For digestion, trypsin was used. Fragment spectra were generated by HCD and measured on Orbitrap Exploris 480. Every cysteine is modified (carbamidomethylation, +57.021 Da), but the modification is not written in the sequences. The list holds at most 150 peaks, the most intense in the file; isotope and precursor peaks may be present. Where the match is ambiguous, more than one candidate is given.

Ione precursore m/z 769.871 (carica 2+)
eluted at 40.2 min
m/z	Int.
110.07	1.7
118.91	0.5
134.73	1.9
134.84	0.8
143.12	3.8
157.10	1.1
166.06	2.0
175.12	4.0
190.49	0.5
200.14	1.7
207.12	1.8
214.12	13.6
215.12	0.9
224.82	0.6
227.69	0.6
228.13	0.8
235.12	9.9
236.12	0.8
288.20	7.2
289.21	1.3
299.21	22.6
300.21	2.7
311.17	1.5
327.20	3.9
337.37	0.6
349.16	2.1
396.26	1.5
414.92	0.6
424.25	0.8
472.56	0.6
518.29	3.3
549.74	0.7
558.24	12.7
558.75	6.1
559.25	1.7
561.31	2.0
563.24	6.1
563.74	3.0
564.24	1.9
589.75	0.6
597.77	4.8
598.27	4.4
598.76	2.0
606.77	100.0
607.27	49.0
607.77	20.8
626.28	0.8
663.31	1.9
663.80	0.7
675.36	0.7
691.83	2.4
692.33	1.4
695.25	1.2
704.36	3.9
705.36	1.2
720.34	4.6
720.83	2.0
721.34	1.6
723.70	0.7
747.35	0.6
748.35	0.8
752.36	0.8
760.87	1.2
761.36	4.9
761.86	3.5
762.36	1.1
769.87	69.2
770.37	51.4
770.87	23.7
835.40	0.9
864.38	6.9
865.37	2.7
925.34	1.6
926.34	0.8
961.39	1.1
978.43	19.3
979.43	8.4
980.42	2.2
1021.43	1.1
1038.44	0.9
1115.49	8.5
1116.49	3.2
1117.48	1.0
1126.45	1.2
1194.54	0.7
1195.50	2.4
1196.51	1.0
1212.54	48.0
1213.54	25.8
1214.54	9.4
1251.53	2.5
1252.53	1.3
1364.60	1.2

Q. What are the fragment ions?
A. 175.12 is y1; 288.20 is y2; 518.29 is y4; 704.36 is y6; 864.38 is y7; 978.43 is y8; 1115.49 is y9; 558.24 is y9++; 1212.54 is y10; 606.77 is y10++; 663.31 is y11++; 691.83 is y12++; 720.34 is y13++; 157.10 is b2; 214.12 is b3; 327.20 is b4; 424.25 is b5; 561.31 is b6; 675.36 is b7; 835.40 is b8; 1021.43 is b10; 1251.53 is b12; 626.28 is b12++; 1364.60 is b13; 961.39 is y8-NH3; 549.74 is y9-NH3++; 1194.54 is y10-H2O; 1195.50 is y10-NH3; 597.77 is y10-H2O++; 299.21 is a4; 396.26 is a5; 760.87 is precursor-H2O++; 761.36 is precursor-NH3++; 769.87 is precursor++; 207.12 is internal-PH-CO; 228.13 is internal-GGI; 235.12 is internal-PH; 349.16 is internal-PHN; 695.25 is internal-PHNCGE; 110.07 is Imm-H; 215.12 is b3 isotope; 300.21 is a4 isotope; 558.75 is y9++ isotope; 559.25 is y9++ 2nd isotope; 598.27 is y10-H2O++ isotope; 598.76 is y10-H2O++ 2nd isotope; 607.27 is y10++ isotope; 607.77 is y10++ 2nd isotope; 692.33 is y12++ isotope; 705.36 is y6 isotope; 720.83 is y13++ isotope; 721.34 is y13++ 2nd isotope; 761.86 is precursor-NH3++ isotope; 762.36 is precursor-NH3++ 2nd isotope; 770.37 is precursor++ isotope; 770.87 is precursor++ 2nd isotope; 979.43 is y8 isotope; 980.42 is y8 2nd isotope; 1116.49 is y9 isotope; 1117.48 is y9 2nd isotope; 1196.51 is y10-NH3 isotope; 1213.54 is y10 isotope; 1214.54 is y10 2nd isotope; 1252.53 is b12 isotope

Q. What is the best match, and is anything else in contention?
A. VGGIPHNCGETELR (prob. 99%)

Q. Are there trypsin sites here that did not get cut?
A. Missed sites: 0.

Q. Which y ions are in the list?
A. y1, y2, y4, y6, y7, y8, y9, y10, y11, y12 and y13.